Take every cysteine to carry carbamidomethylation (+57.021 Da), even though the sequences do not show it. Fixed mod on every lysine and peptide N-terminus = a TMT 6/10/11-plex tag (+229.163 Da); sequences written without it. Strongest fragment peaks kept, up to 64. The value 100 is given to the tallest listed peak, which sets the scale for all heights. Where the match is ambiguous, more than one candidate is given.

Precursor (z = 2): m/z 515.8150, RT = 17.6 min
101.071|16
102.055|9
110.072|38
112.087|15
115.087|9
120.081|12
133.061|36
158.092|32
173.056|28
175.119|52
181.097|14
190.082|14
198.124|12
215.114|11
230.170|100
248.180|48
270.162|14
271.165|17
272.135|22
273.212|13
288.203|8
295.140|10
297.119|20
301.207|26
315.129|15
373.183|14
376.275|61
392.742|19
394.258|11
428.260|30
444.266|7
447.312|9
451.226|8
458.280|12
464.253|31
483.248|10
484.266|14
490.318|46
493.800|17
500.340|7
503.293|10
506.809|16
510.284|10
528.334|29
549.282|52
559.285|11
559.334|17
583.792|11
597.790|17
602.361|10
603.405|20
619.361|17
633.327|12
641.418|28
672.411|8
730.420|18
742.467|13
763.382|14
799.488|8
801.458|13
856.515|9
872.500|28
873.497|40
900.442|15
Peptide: AQVLTGGR
How sure: 99%
Cleavages seen: 7 of 7; Measured neutral mass: 1029.615 Da; Order not fixed by the main ion series: none
Identified fragments: 175.119: y1 | 503.293: y5 | 602.361: y6 | 730.420: y7 | 301.207: b1 | 528.334: b3 | 641.418: b4 | 742.467: b5 | 799.488: b6 | 856.515: b7 | 158.092: y1-NH3 | 215.114: y2-NH3 | 272.135: y3-NH3 | 373.183: y4-NH3 | 273.212: a1 | 500.340: a3 | 506.809: precursor-H2O++ | 101.071: immonium Q | 112.087: immonium R-NH3 | 230.170: whole tag

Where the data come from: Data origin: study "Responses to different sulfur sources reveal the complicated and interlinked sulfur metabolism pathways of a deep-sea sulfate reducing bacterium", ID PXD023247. Biological source: Oceanidesulfovibrio marinus. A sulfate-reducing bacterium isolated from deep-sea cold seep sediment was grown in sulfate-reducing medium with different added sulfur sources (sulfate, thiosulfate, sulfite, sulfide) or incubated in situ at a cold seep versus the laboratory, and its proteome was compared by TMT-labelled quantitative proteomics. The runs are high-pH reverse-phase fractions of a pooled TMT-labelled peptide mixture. Conditions of this sample: run type: fraction series; strain: CS1; material: cells. Proteins were cut into peptides with trypsin. Acquisition: HCD on Q Exactive Plus.